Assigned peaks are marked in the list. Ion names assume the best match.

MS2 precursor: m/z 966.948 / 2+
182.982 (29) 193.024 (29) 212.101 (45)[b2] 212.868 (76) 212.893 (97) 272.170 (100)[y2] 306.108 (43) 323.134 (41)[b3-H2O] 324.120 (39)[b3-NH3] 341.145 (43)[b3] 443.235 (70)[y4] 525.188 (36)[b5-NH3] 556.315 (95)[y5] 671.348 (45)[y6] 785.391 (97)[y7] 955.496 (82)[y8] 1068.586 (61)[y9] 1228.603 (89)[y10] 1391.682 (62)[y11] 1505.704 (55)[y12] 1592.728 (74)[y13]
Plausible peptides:
- NPESNYC[+57.0215]LK[+42.0106]NDLGNPR (prob. 0.99)
Mods: carbamidomethylation on C7 and acetylation on K9
Monoisotopic mass: 1931.8796 Da
Cleavages seen: 12 of 15
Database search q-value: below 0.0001
Measured neutral mass: 1931.881 Da

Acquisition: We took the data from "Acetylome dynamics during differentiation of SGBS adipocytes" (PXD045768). Biological source: Homo sapiens. Recorded for this sample: strain: SGBS; material: differentiating adipocytes (cells); treatment: adipogenic differentiation; extract: acetyl-lysine immunoaffinity enriched peptides. The digestion used trypsin. The mass spectrometer used for acquisition was Q Exactive HF.